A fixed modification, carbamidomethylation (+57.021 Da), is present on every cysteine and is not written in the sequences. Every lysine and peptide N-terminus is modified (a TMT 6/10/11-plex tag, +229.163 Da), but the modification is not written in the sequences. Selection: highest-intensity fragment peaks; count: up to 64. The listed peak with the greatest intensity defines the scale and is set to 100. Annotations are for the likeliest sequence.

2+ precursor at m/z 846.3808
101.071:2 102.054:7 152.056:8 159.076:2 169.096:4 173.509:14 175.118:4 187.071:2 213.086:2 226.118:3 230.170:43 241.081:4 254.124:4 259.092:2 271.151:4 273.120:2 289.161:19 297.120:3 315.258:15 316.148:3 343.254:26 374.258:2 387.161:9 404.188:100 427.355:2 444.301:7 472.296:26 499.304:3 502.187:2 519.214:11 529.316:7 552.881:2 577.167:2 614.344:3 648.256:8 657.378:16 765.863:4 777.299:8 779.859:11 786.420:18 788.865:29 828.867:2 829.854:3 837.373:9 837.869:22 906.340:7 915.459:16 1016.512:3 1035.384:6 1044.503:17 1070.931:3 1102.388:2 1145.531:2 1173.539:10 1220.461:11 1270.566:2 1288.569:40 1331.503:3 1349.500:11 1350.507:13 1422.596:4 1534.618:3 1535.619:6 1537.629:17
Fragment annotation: y3 = 404.19 | y4 = 519.21 | y5 = 648.26 | y6 = 777.30 | y7 = 906.34 | y8 = 1035.38 | y10 = 1220.46 | y11 = 1349.50 | b1 = 343.25 | b2 = 472.30 | b3 = 529.32 | b4 = 657.38 | b5 = 786.42 | b6 = 915.46 | b7 = 1044.50 | b8 = 1173.54 | b9 = 1288.57 | b11 2+ = 779.86 | y2-NH3 = 273.12 | y3-NH3 = 387.16 | y4-NH3 = 502.19 | y11-H2O = 1331.50 | b9-H2O = 1270.57 | a1 = 315.26 | a2 = 444.30 | a7 = 1016.51 | parent-H2O 2+ = 837.37 | parent-NH3 2+ = 837.87 | internal EG-CO = 159.08 | internal EG = 187.07 | internal EE-H2O = 241.08 | internal EE = 259.09 | internal NR = 271.15 | imm Q = 101.07 | imm E = 102.05 | tag ion = 230.17 | y11 M+1 = 1350.51
Proposed sequence: LEGQEEEEDNRD (prob. 0.99)
Modified residues: only the fixed ones
Error: -0.9 ppm
Share of listed intensity explained: 77%
Cleavages seen: 10 of 11
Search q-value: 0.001
Protein: Chromogranin-A (CHGA, P10645)
Organism: Homo sapiens
Measured neutral mass: 1690.747 Da

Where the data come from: The sample under study is from Homo sapiens. Sample conditions: material: pituitary tumour tissue; clinical group: non-functioning pituitary tumour; extract: TiO2 phosphopeptide enrichment; tmt channels: non-invasive/non-recurrent (126), invasive (127, 129), recurrent (130); fraction: bRPLC fraction 2. Enzyme: trypsin. For these measurements the instrument was LTQ Orbitrap and fragmentation was done by HCD.